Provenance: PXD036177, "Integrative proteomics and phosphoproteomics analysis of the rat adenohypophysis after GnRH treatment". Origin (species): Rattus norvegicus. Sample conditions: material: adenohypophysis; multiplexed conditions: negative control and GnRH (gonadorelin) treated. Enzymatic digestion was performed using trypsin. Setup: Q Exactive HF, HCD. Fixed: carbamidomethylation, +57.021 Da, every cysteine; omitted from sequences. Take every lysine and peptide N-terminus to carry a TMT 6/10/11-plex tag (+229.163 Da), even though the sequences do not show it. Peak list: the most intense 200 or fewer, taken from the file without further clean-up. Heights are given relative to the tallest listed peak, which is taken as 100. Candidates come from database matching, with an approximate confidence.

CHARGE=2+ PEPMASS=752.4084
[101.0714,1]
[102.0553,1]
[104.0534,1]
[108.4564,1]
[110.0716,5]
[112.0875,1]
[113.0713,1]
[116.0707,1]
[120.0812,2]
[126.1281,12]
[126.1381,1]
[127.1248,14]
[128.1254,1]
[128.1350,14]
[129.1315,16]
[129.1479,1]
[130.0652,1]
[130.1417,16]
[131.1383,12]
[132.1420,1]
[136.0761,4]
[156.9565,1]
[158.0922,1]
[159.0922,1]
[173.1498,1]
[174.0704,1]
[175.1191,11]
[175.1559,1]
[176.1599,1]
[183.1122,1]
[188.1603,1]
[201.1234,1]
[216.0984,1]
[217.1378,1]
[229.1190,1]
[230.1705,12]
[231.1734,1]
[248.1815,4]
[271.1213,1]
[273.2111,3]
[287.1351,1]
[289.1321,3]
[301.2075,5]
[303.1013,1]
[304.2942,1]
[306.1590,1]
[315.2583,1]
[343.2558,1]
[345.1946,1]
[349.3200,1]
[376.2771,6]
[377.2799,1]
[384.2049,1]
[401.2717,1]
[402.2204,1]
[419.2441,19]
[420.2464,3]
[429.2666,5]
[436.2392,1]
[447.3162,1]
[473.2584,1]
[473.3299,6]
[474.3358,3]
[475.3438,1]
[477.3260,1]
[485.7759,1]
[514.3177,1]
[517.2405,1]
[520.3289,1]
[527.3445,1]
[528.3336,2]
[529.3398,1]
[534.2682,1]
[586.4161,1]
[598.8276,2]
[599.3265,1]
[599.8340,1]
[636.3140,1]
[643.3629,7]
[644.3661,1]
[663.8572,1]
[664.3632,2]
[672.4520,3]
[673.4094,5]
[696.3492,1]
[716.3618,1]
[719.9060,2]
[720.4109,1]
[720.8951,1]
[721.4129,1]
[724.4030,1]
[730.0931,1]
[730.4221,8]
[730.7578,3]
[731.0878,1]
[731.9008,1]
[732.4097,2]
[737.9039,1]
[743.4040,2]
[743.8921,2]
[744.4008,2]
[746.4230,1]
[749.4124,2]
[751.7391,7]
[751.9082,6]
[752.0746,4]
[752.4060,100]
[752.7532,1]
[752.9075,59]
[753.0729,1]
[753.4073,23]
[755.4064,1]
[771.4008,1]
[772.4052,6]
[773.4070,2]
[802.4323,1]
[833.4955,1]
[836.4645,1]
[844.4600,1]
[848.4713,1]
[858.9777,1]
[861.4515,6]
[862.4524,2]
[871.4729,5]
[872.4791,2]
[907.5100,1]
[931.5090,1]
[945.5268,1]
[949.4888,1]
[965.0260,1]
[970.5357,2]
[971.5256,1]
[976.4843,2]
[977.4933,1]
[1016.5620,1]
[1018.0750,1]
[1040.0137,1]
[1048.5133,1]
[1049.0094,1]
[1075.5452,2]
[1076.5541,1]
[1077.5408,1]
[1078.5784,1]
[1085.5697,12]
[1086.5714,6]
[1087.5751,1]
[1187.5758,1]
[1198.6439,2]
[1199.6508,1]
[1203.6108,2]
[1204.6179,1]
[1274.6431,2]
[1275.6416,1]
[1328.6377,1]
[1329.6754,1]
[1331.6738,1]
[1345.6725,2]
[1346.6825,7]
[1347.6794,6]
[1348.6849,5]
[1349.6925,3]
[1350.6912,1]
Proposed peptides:
1. AQVDEVVDIMR [0.99]
Mods: only the fixed ones | Molecular formula: C61[13C]4H111N16[15N]O21S | Intensity explained: 71% | Species: Rattus norvegicus | Residues whose order the peaks leave open: none
Ion assignments:
175.1191 y1 +R
306.1590 y2 +M
419.2441 y3 +I
534.2682 y4 +D
732.4097 y6 +VV
861.4515 y7 +E
976.4843 y8 +D
1075.5452 y9 +V
1203.6108 y10 +Q
301.2075 b1 +A
429.2666 b2 +Q
528.3336 b3 +V
643.3629 b4 +D
772.4052 b5 +E
871.4729 b6 +V
970.5357 b7 +V
1085.5697 b8 +D
1198.6439 b9 +I
158.0922 y1-NH3
289.1321 y2-NH3
402.2204 y3-NH3
517.2405 y4-NH3
273.2111 a1
401.2717 a2
743.4040 precursor-H2O²⁺
743.8921 precursor-NH3²⁺
752.4060 precursor²⁺
201.1234 internal-EV-CO
229.1190 internal-EV
101.0714 immonium Q
102.0553 immonium E
104.0534 immonium M
112.0875 immonium R-NH3
230.1705 intact tag
126.1281 reporter ion
127.1248 reporter ion
128.1254 reporter ion
128.1350 reporter ion
129.1315 reporter ion
130.1417 reporter ion
131.1383 reporter ion
132.1420 reporter ion isotope
231.1734 intact tag isotope
420.2464 y3 isotope
529.3398 b3 isotope
644.3661 b4 isotope
752.9075 precursor²⁺ isotope
753.4073 precursor²⁺ 2nd isotope
773.4070 b5 isotope
862.4524 y7 isotope
872.4791 b6 isotope
977.4933 y8 isotope
1076.5541 y9 isotope
1086.5714 b8 isotope
1087.5751 b8 2nd isotope
1199.6508 b9 isotope
1204.6179 y10 isotope